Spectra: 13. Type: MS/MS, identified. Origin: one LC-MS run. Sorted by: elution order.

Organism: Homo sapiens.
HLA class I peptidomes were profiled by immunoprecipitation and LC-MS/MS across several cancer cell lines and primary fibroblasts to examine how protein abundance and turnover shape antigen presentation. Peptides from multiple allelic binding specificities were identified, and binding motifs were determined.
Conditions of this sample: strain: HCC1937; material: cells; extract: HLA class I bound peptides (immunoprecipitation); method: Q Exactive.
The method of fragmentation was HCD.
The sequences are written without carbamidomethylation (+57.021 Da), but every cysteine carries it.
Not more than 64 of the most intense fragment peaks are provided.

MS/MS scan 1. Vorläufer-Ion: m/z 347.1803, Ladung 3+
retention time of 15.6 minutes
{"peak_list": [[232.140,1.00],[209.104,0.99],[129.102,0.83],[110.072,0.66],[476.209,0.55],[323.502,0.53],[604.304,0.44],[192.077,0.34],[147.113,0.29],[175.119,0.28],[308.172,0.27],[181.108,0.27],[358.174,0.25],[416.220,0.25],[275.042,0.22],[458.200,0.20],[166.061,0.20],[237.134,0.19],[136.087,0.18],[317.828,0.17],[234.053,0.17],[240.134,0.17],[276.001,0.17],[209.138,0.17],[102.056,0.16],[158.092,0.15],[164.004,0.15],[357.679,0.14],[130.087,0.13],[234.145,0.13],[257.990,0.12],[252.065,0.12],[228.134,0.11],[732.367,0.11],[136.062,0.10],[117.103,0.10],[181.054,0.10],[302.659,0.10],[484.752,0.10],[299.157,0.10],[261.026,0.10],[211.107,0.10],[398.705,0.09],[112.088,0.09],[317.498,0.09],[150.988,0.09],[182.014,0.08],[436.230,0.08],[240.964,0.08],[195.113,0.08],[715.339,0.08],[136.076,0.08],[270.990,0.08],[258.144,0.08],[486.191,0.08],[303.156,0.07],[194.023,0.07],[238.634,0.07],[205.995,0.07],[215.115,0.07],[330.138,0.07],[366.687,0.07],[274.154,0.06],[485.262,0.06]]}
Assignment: AHVQKEDGR
ID confidence: near certain
Matched intensity: 61%
Cleavages seen: 7 of 8
Organism: Homo sapiens
Identified fragments:
102.056 → E immonium
110.072 → H immonium
112.088 → R-NH3 immonium
158.092 → y1-NH3
175.119 → y1
181.108 → a2
209.104 → b2
209.138 → int. HV-CO
215.115 → y2-NH3
228.134 → int. VQ
232.140 → y2
237.134 → int. HV
240.134 → int. KE-H2O
258.144 → int. KE
274.154 → b5-NH3++
302.659 → y5++
308.172 → b3
323.502 → y8+++
330.138 → y3-NH3
357.679 → y6-H2O++
358.174 → y6-NH3++
366.687 → y6++
416.220 → y7++
436.230 → b4
458.200 → y4-H2O
476.209 → y4
484.752 → y8++
604.304 → y5
715.339 → y6-NH3
732.367 → y6

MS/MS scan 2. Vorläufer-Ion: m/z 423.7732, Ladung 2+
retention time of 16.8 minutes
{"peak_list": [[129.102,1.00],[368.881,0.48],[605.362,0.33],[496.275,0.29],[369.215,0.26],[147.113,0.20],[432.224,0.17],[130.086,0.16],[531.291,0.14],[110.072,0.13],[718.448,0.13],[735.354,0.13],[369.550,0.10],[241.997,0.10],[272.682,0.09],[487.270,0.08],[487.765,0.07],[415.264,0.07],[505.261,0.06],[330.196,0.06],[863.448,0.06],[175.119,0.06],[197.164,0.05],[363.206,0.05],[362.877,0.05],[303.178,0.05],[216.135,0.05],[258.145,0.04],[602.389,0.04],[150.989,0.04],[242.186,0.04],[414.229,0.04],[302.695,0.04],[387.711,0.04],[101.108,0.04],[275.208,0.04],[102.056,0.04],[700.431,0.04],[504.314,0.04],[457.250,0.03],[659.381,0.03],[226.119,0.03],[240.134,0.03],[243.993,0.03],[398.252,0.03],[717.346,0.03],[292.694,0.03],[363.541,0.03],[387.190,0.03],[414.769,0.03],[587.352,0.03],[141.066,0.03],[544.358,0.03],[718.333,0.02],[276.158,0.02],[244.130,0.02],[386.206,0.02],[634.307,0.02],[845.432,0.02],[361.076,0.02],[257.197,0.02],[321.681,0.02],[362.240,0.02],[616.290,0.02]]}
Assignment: KITAASKK
ID confidence: near certain
Matched intensity: 40%
Cleavages seen: 6 of 7
Organism: Homo sapiens
Identified fragments:
101.108 → a1
129.102 → y1-H2O
130.086 → y1-NH3
147.113 → y1
226.119 → int. TAA-H2O
242.186 → b2
244.130 → int. TAA
257.197 → y2-H2O
275.208 → y2
362.240 → y3
414.769 → parent-H2O++
415.264 → parent-NH3++
504.314 → y5
587.352 → y6-H2O
605.362 → y6
700.431 → b7
718.448 → y7

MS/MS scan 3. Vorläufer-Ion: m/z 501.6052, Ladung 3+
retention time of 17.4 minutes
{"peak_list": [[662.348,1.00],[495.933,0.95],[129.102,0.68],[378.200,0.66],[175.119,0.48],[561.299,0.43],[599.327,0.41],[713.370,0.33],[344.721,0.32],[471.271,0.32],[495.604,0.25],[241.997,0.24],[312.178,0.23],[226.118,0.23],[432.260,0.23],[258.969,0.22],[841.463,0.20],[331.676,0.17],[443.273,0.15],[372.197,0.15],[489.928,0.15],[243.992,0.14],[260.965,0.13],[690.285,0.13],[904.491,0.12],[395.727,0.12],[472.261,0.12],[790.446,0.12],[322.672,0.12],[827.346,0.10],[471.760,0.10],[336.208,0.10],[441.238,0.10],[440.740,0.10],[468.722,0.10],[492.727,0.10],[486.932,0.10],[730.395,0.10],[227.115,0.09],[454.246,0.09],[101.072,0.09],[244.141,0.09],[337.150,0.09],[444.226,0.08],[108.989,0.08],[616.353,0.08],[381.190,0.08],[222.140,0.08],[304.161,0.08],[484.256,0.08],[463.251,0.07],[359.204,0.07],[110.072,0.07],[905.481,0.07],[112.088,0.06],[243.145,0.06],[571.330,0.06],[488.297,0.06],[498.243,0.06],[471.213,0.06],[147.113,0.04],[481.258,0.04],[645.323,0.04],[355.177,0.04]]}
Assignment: SRQVQNKTEKER
ID confidence: near certain
Matched intensity: 58%
Cleavages seen: 10 of 11
Organism: Homo sapiens
Identified fragments:
101.072 → Q immonium
112.088 → R-NH3 immonium
175.119 → y1
227.115 → b2-NH3
243.145 → int. NK
244.141 → b2
304.161 → y2
322.672 → y5-H2O++
331.676 → y5++
355.177 → b3-NH3
372.197 → b3
395.727 → y6++
432.260 → y3
443.273 → a4
444.226 → y7-NH3++
454.246 → b4-NH3
463.251 → b8-NH3++
471.271 → b4
471.760 → b8++
472.261 → b8++ isotope
495.604 → parent-H2O+++
495.933 → parent-NH3+++
561.299 → y4
571.330 → a5
599.327 → b5
645.323 → y5-NH3
662.348 → y5
713.370 → b6
790.446 → y6
841.463 → b7
904.491 → y7

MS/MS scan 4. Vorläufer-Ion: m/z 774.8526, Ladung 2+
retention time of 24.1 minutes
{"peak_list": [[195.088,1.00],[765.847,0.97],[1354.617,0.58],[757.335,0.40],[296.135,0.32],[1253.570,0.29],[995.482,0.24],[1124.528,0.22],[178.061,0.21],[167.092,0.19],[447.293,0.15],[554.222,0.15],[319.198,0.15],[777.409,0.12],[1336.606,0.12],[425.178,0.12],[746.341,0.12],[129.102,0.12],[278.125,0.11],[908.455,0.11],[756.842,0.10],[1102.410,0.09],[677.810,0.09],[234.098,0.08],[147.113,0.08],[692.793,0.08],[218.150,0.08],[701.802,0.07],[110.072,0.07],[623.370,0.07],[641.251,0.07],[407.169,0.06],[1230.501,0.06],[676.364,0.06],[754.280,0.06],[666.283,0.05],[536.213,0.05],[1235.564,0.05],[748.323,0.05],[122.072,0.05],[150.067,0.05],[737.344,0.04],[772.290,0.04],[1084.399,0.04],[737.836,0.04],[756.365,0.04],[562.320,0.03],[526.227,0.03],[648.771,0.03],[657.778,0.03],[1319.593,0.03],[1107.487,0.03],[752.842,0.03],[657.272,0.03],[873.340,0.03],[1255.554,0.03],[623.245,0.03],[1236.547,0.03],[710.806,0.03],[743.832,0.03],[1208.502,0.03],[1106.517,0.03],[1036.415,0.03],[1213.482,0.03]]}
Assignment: GHTEESMTNDKTAK
ID confidence: near certain
Matched intensity: 82%
Cleavages seen: 13 of 13
Organism: Homo sapiens
Identified fragments:
110.072 → H immonium
129.102 → y1-H2O
147.113 → y1
167.092 → a2
195.088 → b2
218.150 → y2
278.125 → b3-H2O
296.135 → b3
319.198 → y3
407.169 → b4-H2O
425.178 → b4
447.293 → y4
526.227 → a5
536.213 → b5-H2O
554.222 → b5
562.320 → y5
623.245 → b6-H2O
641.251 → b6
657.272 → b12-H2O++
657.778 → b12-H2O++ isotope
666.283 → b12++
676.364 → y6
677.810 → y12++
692.793 → b13-H2O++
701.802 → b13++
746.341 → y13++
754.280 → b7-H2O
765.847 → parent-H2O++
772.290 → b7
777.409 → y7
873.340 → b8
908.455 → y8
995.482 → y9
1084.399 → b10-H2O
1102.410 → b10
1106.517 → y10-H2O
1124.528 → y10
1213.482 → b11-NH3
1230.501 → b11
1235.564 → y11-H2O
1236.547 → y11-NH3
1253.570 → y11
1336.606 → y12-H2O
1354.617 → y12

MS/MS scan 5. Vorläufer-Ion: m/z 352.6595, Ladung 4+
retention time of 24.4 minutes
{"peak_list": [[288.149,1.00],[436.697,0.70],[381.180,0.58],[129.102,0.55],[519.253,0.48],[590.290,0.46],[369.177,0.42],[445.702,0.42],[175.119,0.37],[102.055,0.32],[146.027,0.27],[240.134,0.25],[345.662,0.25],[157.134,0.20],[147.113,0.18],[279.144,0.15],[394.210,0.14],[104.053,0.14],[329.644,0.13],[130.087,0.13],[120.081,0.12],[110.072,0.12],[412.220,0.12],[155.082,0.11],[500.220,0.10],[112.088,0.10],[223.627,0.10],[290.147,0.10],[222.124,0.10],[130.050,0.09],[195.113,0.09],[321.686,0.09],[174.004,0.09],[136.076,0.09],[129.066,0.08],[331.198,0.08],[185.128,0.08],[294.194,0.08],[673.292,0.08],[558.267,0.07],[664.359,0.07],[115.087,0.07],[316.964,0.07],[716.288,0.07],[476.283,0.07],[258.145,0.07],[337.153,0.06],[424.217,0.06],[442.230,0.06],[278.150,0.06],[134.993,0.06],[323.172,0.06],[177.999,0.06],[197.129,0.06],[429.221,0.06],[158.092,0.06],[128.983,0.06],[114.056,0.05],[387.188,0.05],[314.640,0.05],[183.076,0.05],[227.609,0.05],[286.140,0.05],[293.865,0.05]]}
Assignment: EKEMEADERDR
ID confidence: near certain
Matched intensity: 52%
Cleavages seen: 9 of 10
Organism: Homo sapiens
Identified fragments:
102.055 → a1
104.053 → M immonium
112.088 → R-NH3 immonium
158.092 → y1-NH3
175.119 → y1
223.627 → y3++
240.134 → b2-H2O
258.145 → b2
279.144 → y4-H2O++
288.149 → y4++
290.147 → y2
337.153 → y5-NH3++
345.662 → y5++
369.177 → b3-H2O
381.180 → y6++
387.188 → b3
429.221 → y3-NH3
436.697 → y7-H2O++
445.702 → y7++
500.220 → b4-H2O
558.267 → y4-NH3
673.292 → y5-NH3

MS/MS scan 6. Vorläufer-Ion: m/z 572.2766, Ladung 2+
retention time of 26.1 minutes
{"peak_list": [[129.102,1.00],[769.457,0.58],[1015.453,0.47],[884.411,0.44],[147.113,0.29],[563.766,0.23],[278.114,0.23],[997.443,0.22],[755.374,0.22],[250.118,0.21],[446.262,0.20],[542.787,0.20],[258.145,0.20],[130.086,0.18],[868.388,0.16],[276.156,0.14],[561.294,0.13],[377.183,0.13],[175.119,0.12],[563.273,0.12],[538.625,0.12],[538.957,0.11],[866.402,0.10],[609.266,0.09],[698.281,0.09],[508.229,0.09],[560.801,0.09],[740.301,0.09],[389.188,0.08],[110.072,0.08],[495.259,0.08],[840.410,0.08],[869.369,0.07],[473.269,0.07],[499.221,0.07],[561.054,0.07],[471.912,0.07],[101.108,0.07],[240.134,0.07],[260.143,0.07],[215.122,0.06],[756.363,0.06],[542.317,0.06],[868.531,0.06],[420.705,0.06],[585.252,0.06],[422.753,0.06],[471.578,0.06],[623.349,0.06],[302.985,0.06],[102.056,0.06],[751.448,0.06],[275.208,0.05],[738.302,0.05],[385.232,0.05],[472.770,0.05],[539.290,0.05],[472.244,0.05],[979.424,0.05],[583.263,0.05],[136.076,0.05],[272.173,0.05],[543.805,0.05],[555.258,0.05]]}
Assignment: KMEGHDGIEK
ID confidence: near certain
Matched intensity: 57%
Cleavages seen: 7 of 9
Organism: Homo sapiens
Identified fragments:
101.108 → a1
102.056 → E immonium
110.072 → H immonium
129.102 → y1-H2O
130.086 → y1-NH3
147.113 → y1
258.145 → y2-H2O
260.143 → b2
276.156 → y2
389.188 → b3
446.262 → y4
499.221 → b9++
508.229 → y9++
561.294 → y5
563.273 → parent-H2O++
563.766 → parent-NH3++
583.263 → b5
755.374 → y7
840.410 → a8
866.402 → y8-H2O
868.388 → b8
884.411 → y8
979.424 → b9-H2O
997.443 → b9
1015.453 → y9

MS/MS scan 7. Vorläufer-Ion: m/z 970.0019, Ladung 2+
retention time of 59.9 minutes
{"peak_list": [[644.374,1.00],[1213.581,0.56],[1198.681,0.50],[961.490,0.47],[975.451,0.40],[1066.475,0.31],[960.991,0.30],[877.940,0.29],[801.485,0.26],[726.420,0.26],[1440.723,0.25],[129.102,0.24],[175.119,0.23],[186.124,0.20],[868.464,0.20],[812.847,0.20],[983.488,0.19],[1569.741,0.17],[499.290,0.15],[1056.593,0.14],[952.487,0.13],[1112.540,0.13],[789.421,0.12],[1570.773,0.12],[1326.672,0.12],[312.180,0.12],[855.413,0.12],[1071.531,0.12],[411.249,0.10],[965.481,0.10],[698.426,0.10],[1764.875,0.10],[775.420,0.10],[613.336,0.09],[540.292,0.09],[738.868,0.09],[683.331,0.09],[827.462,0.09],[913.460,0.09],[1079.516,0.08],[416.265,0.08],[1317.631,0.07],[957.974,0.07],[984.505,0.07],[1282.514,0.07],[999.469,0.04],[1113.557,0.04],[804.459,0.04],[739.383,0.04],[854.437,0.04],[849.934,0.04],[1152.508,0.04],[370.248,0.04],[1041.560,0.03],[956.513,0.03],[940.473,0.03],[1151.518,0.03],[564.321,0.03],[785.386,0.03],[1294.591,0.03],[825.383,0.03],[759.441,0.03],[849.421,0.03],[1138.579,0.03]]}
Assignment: LAGKENITEDEAKEVHR
ID confidence: near certain
Matched intensity: 49%
Cleavages seen: 14 of 16
Organism: Homo sapiens
Identified fragments:
175.119 → y1
186.124 → int. GK
312.180 → y2
370.248 → b4
411.249 → y3
499.290 → b5
540.292 → y4
613.336 → b6
698.426 → a7
726.420 → b7
785.386 → y13++
827.462 → b8
849.421 → y14++
868.464 → y7
877.940 → y15++
913.460 → y16++
956.513 → b9
960.991 → parent-H2O++
961.490 → parent-NH3++
965.481 → y8-H2O
983.488 → y8
1071.531 → b10
1112.540 → y9
1213.581 → y10
1326.672 → y11
1440.723 → y12
1569.741 → y13
1764.875 → b16

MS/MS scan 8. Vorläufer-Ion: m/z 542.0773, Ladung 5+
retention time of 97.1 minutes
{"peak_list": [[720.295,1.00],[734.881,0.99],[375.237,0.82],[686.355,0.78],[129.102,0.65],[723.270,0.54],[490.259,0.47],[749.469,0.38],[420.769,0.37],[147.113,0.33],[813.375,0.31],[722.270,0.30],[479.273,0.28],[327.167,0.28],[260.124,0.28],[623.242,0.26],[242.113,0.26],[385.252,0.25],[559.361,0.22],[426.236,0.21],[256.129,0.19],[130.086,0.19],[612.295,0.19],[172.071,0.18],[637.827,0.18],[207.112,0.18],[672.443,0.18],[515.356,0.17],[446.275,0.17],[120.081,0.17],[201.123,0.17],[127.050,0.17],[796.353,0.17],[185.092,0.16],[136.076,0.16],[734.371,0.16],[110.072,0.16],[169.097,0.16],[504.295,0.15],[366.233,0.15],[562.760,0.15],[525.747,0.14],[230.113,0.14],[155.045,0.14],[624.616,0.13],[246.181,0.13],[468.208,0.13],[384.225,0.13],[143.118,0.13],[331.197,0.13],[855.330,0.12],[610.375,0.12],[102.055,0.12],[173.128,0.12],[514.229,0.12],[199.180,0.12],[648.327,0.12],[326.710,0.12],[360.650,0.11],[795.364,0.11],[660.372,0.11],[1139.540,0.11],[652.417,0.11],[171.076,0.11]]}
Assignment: GNEEKPASPSAAVPPGTDHDPHGLVVK
ID confidence: very likely
Matched intensity: 55%
Cleavages seen: 12 of 26
Organism: Homo sapiens
Identified fragments:
102.055 → E immonium
110.072 → H immonium
129.102 → y1-H2O
130.086 → y1-NH3
147.113 → y1
155.045 → b2-NH3
172.071 → b2
173.128 → y3++
230.113 → int. SAA
246.181 → y2
256.129 → int. PAS
326.710 → y6++
327.167 → int. PSAA
375.237 → y7++
384.225 → int. KPAS
426.236 → int. EKPA
468.208 → int. PPGTD
490.259 → y14+++
504.295 → int. PHGLV
515.356 → y5
525.747 → b11-H2O++
623.242 → int. PGTDHD
637.827 → y12++
652.417 → y6
686.355 → y13++
734.881 → y14++
749.469 → y7
795.364 → b8-H2O
796.353 → b8-NH3
813.375 → b8
1139.540 → b12

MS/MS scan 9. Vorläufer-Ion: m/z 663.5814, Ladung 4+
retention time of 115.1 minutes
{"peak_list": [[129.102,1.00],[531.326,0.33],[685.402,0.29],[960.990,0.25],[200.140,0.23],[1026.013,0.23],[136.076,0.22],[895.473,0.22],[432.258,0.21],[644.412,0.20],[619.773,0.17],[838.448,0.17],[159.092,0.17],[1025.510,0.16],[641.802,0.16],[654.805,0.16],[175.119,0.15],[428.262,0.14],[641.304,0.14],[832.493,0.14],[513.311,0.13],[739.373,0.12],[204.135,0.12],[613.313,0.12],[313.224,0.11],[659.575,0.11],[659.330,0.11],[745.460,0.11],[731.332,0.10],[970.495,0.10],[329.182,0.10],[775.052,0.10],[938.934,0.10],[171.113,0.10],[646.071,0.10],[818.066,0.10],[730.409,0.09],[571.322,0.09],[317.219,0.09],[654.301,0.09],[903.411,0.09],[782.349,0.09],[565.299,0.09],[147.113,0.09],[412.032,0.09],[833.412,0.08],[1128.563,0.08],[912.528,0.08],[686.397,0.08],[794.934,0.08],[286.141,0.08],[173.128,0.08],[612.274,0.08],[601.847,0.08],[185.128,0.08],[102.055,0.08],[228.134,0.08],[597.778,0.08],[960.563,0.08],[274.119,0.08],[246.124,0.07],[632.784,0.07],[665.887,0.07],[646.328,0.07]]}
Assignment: AKESWEMNSEEKLEQSTIVKER
ID confidence: near certain
Matched intensity: 43%
Cleavages seen: 17 of 21
Organism: Homo sapiens
Identified fragments:
102.055 → E immonium
159.092 → W immonium
175.119 → y1
200.140 → b2
329.182 → b3
432.258 → y3
513.311 → y4-H2O
531.326 → y4
601.847 → y10++
644.412 → y5
659.330 → parent-NH3++++
659.575 → parent-NH3++++ isotope
665.887 → y11++
730.409 → y12++
731.332 → b6
745.460 → y6
775.052 → y19+++
794.934 → y13++
818.066 → y20+++
832.493 → y7
838.448 → y14++
895.473 → y15++
960.563 → y8
960.990 → y16++
1025.510 → y17++
1026.013 → y17++ isotope

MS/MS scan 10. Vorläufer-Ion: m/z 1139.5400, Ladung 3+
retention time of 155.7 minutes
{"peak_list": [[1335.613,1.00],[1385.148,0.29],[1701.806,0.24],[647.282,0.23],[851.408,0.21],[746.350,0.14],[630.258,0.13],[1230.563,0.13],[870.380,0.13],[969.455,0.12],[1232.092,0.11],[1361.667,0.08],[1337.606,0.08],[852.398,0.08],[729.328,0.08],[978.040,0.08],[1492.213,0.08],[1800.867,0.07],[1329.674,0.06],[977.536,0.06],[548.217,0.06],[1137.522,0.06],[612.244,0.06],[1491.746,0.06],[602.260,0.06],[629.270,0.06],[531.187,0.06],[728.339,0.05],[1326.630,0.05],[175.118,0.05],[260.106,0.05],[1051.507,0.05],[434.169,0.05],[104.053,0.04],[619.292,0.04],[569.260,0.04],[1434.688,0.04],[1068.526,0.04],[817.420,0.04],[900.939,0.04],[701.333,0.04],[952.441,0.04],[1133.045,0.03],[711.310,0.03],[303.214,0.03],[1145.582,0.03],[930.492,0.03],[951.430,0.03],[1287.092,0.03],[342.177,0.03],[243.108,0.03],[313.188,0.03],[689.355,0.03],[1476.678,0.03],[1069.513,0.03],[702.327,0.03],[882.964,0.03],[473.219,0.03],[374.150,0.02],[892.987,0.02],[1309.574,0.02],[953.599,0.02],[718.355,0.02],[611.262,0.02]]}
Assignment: SSMQNVVPIGEGDSVDVPQDSESQLQEQEKR as its M+1 isotope
ID confidence: very likely
Matched intensity: 74%
Cleavages seen: 18 of 30
Organism: Homo sapiens
Identified fragments:
104.053 → M immonium
175.118 → y1
243.108 → int. QN
260.106 → int. MQ
303.214 → y2
313.188 → int. NVV
342.177 → int. QNV
374.150 → int. MQN
434.169 → b4
473.219 → int. MQNV
531.187 → b5-NH3
548.217 → b5
569.260 → int. PIGEGD
629.270 → b6-H2O
630.258 → b6-NH3
647.282 → b6
689.355 → y5
718.355 → a7
728.339 → b7-H2O
729.328 → b7-NH3
746.350 → b7
817.420 → y6
851.408 → y14++
900.939 → y15++
930.492 → y7
1051.507 → y18++
1137.522 → y20++
1145.582 → y9
1230.563 → y22++
1287.092 → y23++
1326.630 → y24-H2O++
1335.613 → y24++
1361.667 → y11
1385.148 → y25++
1434.688 → y26++
1476.678 → y12
1491.746 → y27++
1701.806 → y14
1800.867 → y15

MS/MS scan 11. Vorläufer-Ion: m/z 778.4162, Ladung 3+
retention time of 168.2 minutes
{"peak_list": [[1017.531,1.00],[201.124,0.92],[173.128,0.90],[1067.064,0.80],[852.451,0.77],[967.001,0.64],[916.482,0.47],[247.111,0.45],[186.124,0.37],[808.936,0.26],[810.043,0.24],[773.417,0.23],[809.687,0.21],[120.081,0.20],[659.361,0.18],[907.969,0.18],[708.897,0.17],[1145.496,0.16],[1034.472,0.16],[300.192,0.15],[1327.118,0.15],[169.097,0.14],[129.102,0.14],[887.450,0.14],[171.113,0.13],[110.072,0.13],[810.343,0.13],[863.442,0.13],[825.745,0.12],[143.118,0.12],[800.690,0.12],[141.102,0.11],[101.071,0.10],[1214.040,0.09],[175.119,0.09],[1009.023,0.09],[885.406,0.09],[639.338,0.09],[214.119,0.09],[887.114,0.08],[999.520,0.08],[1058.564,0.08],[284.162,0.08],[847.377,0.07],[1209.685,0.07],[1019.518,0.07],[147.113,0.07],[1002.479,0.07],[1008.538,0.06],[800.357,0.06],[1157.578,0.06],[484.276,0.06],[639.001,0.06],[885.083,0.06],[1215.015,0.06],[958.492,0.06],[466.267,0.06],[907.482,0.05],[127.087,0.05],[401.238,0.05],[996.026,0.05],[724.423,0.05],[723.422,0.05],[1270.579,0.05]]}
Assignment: TVVTTQSAEVGAAETTLTELRR
ID confidence: very likely
Matched intensity: 59%
Cleavages seen: 10 of 21
Organism: Homo sapiens
Identified fragments:
101.071 → Q immonium
173.128 → a2
175.119 → y1
201.124 → b2
300.192 → b3
401.238 → b4
484.276 → b5-H2O
659.361 → y12++
708.897 → y13++
773.417 → y14++
808.936 → y15++
852.451 → y16++
907.482 → y17-H2O++
907.969 → y17-NH3++
916.482 → y17++
958.492 → y18-NH3++
967.001 → y18++
1009.023 → y19-NH3++
1017.531 → y19++
1067.064 → y20++

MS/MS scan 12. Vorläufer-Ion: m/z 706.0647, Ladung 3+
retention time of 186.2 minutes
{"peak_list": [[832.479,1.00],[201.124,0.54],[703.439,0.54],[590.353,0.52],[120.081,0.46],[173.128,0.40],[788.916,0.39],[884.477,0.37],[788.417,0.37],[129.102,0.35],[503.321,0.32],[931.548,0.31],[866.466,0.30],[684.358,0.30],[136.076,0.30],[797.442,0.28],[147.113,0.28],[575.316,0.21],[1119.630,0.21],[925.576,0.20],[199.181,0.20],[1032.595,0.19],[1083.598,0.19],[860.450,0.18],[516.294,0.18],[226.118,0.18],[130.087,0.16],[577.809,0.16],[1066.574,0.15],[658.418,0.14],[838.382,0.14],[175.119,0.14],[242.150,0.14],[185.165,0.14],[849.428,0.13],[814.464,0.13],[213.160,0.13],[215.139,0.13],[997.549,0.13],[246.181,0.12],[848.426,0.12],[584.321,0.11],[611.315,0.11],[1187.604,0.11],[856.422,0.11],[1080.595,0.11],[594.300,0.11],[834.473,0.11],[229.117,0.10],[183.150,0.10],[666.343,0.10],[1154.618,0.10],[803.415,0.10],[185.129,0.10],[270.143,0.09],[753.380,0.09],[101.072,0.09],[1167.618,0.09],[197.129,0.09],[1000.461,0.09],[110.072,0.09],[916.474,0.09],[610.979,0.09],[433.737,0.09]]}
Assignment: ISPKEEISLSTVELSGTVVK
ID confidence: near certain
Matched intensity: 54%
Cleavages seen: 14 of 19
Organism: Homo sapiens
Identified fragments:
129.102 → y1-H2O
130.087 → y1-NH3
147.113 → y1
173.128 → y3++
201.124 → b2
215.139 → y4-NH3++
229.117 → int. VE
246.181 → y2
433.737 → b8-H2O++
503.321 → y5
584.321 → b11-H2O++
590.353 → y6
666.343 → b6-H2O
684.358 → b6
703.439 → y7
797.442 → b7
814.464 → y8-H2O
832.479 → y8
866.466 → b8-H2O
884.477 → b8
931.548 → y9
1032.595 → y10
1066.574 → b10-H2O
1119.630 → y11
1167.618 → b11-H2O

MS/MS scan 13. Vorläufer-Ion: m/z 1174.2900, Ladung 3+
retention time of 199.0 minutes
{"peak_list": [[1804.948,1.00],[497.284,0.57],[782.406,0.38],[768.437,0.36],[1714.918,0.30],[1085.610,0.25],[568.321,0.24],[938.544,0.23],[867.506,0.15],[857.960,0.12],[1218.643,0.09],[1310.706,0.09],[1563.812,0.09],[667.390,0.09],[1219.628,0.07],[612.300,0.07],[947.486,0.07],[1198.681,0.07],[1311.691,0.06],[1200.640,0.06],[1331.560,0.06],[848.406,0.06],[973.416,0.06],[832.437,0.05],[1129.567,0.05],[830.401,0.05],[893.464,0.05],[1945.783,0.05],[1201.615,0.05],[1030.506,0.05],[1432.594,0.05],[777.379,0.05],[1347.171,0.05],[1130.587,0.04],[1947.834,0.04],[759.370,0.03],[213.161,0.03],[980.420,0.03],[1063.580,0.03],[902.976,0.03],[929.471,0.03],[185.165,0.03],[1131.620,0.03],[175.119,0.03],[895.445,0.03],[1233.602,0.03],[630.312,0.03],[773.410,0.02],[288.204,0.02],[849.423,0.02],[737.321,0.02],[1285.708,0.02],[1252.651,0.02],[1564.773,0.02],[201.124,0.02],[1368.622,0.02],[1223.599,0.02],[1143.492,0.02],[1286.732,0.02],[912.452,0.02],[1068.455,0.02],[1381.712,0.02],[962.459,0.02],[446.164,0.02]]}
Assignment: QQQPQQQRGAAKEAAGKSSGPTSLFAVTVAPPGAR as its M+1 isotope
ID confidence: very likely
Matched intensity: 42%
Cleavages seen: 9 of 34
Organism: Homo sapiens
Identified fragments:
175.119 → y1
201.124 → int. SL
497.284 → y5
568.321 → y6
667.390 → y7
768.437 → y8
848.406 → b7-H2O
857.960 → y18++
867.506 → y9
938.544 → y10
1085.610 → y11
1714.918 → y18